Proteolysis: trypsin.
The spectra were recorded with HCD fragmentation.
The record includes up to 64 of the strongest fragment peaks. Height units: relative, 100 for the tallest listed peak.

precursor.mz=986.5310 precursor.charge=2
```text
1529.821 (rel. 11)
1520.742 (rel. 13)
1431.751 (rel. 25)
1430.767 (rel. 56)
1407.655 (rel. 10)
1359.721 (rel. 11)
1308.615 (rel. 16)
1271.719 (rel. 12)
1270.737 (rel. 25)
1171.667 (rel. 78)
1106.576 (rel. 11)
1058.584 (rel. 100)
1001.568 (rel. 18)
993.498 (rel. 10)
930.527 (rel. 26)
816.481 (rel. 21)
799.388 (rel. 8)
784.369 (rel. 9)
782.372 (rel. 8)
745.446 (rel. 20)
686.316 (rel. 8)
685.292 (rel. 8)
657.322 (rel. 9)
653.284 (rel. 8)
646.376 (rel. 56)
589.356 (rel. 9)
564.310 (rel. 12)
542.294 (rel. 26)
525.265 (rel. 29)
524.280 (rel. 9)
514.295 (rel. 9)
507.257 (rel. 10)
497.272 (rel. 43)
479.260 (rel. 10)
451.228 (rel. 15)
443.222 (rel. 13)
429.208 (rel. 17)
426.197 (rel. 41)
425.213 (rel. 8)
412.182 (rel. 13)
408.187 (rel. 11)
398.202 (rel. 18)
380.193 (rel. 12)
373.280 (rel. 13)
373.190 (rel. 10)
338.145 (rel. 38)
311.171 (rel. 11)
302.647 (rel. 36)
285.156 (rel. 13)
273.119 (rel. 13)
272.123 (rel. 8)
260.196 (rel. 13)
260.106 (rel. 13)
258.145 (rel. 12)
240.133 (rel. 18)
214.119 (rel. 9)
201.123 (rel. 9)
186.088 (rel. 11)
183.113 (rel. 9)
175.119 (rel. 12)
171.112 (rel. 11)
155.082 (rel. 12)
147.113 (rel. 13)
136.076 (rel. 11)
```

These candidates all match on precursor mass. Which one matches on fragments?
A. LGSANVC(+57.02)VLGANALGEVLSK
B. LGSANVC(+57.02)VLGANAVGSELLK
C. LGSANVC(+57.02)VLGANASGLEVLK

Which one? B, LGSANVC(+57.02)VLGANAVGSELLK.

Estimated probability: 99%
Fragment matches: 147.113 (y1), 260.196 (y2), 373.280 (y3), 589.356 (y5), 646.376 (y6), 745.446 (y7), 816.481 (y8), 930.527 (y9), 1001.568 (y10), 1058.584 (y11), 1171.667 (y12), 1270.737 (y13), 1430.767 (y14), 1529.821 (y15), 171.112 (b2), 258.145 (b3), 443.222 (b5), 542.294 (b6), 240.133 (b3-H2O), 311.171 (b4-H2O), 425.213 (b5-H2O), 426.197 (b5-NH3), 524.280 (b6-H2O), 525.265 (b6-NH3), 685.292 (b7-NH3), 784.369 (b8-NH3), 514.295 (a6), 186.088 (internal AN), 214.119 (internal NV), 260.106 (internal VC(+57.02)), 273.119 (internal SAN), 285.156 (internal ANV), 373.190 (internal C(+57.02)VL)